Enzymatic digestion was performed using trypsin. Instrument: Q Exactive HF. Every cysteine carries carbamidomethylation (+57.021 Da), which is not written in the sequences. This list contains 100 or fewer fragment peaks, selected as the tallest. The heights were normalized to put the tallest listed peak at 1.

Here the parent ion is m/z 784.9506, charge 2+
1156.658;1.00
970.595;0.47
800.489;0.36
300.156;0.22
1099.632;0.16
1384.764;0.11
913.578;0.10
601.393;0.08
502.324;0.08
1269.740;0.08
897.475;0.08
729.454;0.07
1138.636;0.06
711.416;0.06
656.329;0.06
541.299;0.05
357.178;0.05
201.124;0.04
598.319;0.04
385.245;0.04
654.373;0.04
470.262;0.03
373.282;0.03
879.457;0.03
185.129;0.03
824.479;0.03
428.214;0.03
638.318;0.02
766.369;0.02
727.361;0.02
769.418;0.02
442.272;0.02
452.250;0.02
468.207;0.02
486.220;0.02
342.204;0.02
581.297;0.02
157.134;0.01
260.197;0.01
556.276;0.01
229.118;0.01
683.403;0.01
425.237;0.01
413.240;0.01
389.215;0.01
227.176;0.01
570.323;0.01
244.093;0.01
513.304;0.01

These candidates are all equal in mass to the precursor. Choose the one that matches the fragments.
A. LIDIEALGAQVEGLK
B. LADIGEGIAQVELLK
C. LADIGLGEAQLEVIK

Answer: B
Count the b and y ions that match: 3 for A, 18 for B and 13 for C.

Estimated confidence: confident, 99%
Peak identities: 157.134 = a2, 185.129 = b2, 201.124 = internal DI-CO, 227.176 = internal LL, 229.118 = internal DI, 244.093 = internal GEG, 260.197 = y2, 300.156 = b3, 342.204 = internal VEL, 357.178 = internal QVE, 373.282 = y3, 385.245 = a4, 413.240 = b4, 428.214 = internal AQVE, 452.250 = b5-H2O, 470.262 = b5, 502.324 = y4, 570.323 = y11-NH3++, 581.297 = b6-H2O, 601.393 = y5, 638.318 = b7-H2O, 656.329 = b7, 729.454 = y6, 769.418 = b8, 800.489 = y7, 913.578 = y8, 970.595 = y9, 1099.632 = y10, 1156.658 = y11, 1269.740 = y12, 1384.764 = y13